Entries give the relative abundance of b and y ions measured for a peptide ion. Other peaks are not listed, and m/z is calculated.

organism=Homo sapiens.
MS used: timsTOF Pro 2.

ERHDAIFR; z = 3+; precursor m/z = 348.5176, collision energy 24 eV
    (269.622, 68) <b4(2+)>
    (286.151, 45) <b2>
    (322.187, 89) <y2>
    (379.701, 55) <y6(2+)>
    (423.210, 58) <b3>
    (435.271, 59) <y3>
    (457.751, 69) <y7(2+)>
    (506.309, 39) <y4>
    (538.237, 100) <b4>
    (609.274, 32) <b5>
    (621.336, 68) <y5>
    (758.394, 10) <y6>

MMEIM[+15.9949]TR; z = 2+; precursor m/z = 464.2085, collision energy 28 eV
    (263.088, 10) <b2>
    (276.167, 17) <y2>
    (392.131, 6) <b3>
    (423.202, 24) <y3>
    (505.215, 10) <b4>
    (536.286, 58) <y4>
    (652.250, 14) <b5>
    (665.329, 100) <y5>
    (796.369, 73) <y6>

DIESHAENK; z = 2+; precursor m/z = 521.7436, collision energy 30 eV
    (261.156, 35) <y2>
    (358.161, 37) <b3>
    (390.198, 44) <y3>
    (461.235, 29) <y4>
    (582.252, 32) <b5>
    (598.294, 74) <y5>
    (653.289, 20) <b6>
    (685.326, 100) <y6>
    (782.332, 68) <b7>
    (814.369, 45) <y7>
    (896.374, 23) <b8>

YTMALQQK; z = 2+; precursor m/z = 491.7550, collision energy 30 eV
    (265.118, 28) <b2>
    (275.171, 38) <y2>
    (396.159, 30) <b3>
    (403.230, 13) <y3>
    (467.196, 33) <b4>
    (516.314, 52) <y4>
    (587.351, 93) <y5>
    (718.392, 100) <y6>
    (819.439, 28) <y7>